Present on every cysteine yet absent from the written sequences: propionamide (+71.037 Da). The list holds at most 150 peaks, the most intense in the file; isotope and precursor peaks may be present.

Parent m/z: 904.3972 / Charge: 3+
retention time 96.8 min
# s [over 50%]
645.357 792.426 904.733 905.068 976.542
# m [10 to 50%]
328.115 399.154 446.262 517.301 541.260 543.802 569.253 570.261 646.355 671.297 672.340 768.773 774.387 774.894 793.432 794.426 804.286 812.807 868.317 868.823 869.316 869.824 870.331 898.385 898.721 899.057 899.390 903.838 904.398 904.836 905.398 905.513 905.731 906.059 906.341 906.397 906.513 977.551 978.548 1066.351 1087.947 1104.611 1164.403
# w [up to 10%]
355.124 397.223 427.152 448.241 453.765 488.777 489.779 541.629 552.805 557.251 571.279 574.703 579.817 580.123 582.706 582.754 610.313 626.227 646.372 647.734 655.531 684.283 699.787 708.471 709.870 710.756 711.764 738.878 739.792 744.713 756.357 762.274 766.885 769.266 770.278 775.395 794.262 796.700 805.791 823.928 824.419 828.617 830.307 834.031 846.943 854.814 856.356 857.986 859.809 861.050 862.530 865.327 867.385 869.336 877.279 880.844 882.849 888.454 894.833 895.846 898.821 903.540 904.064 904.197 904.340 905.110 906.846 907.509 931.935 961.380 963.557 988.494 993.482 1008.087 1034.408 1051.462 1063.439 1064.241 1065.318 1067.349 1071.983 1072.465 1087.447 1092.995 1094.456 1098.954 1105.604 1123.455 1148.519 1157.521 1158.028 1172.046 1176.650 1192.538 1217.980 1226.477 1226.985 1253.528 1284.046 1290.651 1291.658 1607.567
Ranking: {"DPDAGIDEAQVEQDAQALFQAGELK + an iron(III) ion in place of three protons (+52.911 Da) (site open)": "90%"}
Source protein: Annexin A5 (ANXA5, P08758); Location: 162-186; Observed mass: 2710.170 Da
Assignments: 446.262 = y(4) | 517.301 = y(5) | 645.357 = y(6) | 792.426 = y(7) | 976.542 = y(9) | 488.777 = y(9)(2+) | 1104.611 = y(10) | 552.805 = y(10)(2+) | 1290.651 = y(12) | 709.870 = y(13)(2+) | 774.387 = y(14)(2+) | 823.928 = y(15)(2+) | 1192.538 = y(22)(2+) | 328.115 = b(3) | 399.154 = b(4) | 569.253 = b(6) | 684.283 = b(7) | 1065.318 = b(10) | 1164.403 = b(11) | 1607.567 = b(15) | 543.802 = y(10)-H2O(2+) | 579.817 = y(11)-NH3(2+) | 1063.439 = y(19)-NH3(2+) | 1148.519 = y(21)-NH3(2+) | 541.260 = a(6) | 898.385 = precursor-H2O(3+) | 904.398 = precursor(3+) | 570.261 = b(6) iso1 | 646.355 = y(6) iso1 | 774.894 = y(14)(2+) iso1 | 775.395 = y(14)(2+) iso2 | 793.432 = y(7) iso1 | 898.721 = precursor-H2O(3+) iso1 | 899.057 = precursor-H2O(3+) iso2 | 899.390 = precursor-H2O(3+) iso3 | 904.733 = precursor(3+) iso1 | 905.068 = precursor(3+) iso2 | 905.398 = precursor(3+) iso3 | 977.551 = y(9) iso1 | 978.548 = y(9) iso2 | 1105.604 = y(10) iso1 | 1291.658 = y(12) iso1

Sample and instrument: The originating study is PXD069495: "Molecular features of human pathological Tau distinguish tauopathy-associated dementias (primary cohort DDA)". The sample analysed here came from Homo sapiens. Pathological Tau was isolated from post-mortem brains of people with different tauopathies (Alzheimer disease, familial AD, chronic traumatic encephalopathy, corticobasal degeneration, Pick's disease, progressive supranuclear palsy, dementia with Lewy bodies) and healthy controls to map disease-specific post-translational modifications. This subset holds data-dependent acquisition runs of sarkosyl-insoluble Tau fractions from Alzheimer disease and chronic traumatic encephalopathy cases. Enzymatic digestion was performed using trypsin. MS instrument: timsTOF Pro.